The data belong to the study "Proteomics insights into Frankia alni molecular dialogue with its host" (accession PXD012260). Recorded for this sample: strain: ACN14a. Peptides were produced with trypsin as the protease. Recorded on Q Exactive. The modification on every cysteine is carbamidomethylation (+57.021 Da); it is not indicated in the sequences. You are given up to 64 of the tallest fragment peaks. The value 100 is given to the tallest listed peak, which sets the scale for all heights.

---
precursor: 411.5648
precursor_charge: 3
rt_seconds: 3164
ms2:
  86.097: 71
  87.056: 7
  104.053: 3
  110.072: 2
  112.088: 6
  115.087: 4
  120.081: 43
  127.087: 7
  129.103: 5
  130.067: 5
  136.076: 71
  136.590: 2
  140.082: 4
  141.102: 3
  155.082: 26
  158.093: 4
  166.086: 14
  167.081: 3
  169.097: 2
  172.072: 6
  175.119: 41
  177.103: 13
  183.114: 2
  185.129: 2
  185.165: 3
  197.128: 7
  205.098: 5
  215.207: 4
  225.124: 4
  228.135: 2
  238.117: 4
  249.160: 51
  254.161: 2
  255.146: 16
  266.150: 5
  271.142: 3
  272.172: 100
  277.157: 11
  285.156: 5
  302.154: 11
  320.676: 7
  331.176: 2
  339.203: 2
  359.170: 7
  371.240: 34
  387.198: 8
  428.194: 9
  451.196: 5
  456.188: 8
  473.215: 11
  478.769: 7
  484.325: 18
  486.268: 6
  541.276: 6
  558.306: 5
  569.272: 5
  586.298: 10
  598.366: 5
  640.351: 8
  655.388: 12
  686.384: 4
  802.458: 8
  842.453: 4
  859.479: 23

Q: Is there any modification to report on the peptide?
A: Negative.

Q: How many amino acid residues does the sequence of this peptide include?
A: 11 residues long.

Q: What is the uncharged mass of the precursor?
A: The m/z less the proton mass (1.00728), all multiplied by 3, is 1231.673 Da.

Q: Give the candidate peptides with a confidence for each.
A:
1) IYPGFGNLVPR (0.99)

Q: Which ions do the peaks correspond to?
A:
y1: 175.119
y2: 272.172
y2^2: 136.590
y3: 371.240
y4: 484.325
y5: 598.366
y6: 655.388
y7: 802.458
y8: 859.479
y9^2: 478.769
b2: 277.157
y1-NH3: 158.093
y2-H2O: 254.161
y2-NH3: 255.146
y8-NH3: 842.453
a2: 249.160
PG-CO internal: 127.087
PG internal: 155.082
GN internal: 172.072
GF-CO internal: 177.103
VP internal: 197.128
GF internal: 205.098
NL internal: 228.135
GNL internal: 285.156
PGFG internal: 359.170
PGFGN internal: 473.215
PGFGNL internal: 586.298
L/I immonium: 86.097
N immonium: 87.056
R-NH3 immonium: 112.088
F immonium: 120.081
Y immonium: 136.076

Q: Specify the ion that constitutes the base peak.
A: At m/z 272.172 the ion is y2, which denotes the last 2 residues (PR), charge 1+.